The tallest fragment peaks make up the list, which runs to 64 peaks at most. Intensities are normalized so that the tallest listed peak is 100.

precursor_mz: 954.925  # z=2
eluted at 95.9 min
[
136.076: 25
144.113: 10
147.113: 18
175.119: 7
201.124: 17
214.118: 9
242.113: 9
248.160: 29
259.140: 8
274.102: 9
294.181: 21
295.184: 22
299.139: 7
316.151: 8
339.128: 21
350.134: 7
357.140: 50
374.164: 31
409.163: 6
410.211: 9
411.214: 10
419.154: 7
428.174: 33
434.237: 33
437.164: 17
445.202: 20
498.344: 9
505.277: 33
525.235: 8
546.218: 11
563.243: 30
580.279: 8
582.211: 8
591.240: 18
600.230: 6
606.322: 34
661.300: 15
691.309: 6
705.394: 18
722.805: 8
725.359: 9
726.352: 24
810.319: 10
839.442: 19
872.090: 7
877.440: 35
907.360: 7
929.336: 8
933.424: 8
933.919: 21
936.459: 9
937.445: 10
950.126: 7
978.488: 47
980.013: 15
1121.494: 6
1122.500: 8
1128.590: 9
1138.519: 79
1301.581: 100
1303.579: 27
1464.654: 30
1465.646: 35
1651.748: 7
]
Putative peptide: [+43.0058]-KSDAYYC[+57.0215]TGDVTAWTK (0.99)
Mods: carbamylation on the N-terminus and carbamidomethylation on C7; Chemical formula: C83H121N21O29S; Calculated mass: 1907.8360 Da; Protein's organism: Homo sapiens
Annotation: 136.076 [imm. Y], 144.113 [a1], 147.113 [y1], 201.124 [int. VT], 242.113 [b2-NH3], 248.160 [y2], 259.140 [b2], 274.102 [int. SDA], 316.151 [int. DVT], 350.134 [int. DAY], 357.140 [b3-NH3], 374.164 [b3], 428.174 [b4-NH3], 434.237 [y3], 437.164 [int. SDAY], 445.202 [b4], 505.277 [y4], 591.240 [b5-NH3], 606.322 [y5], 705.394 [y6], 877.440 [y8], 978.488 [y9], 1121.494 [y10-NH3], 1122.500 [y10-NH3 M+1], 1138.519 [y10], 1301.581 [y11], 1464.654 [y12], 1465.646 [y12 M+1]

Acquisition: The sample analysed here came from Homo sapiens. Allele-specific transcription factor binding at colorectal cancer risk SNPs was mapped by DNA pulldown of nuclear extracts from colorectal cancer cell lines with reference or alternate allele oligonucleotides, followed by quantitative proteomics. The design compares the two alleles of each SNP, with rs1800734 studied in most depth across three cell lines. Experimental condition: strain: LoVo. Fragmentation | HCD.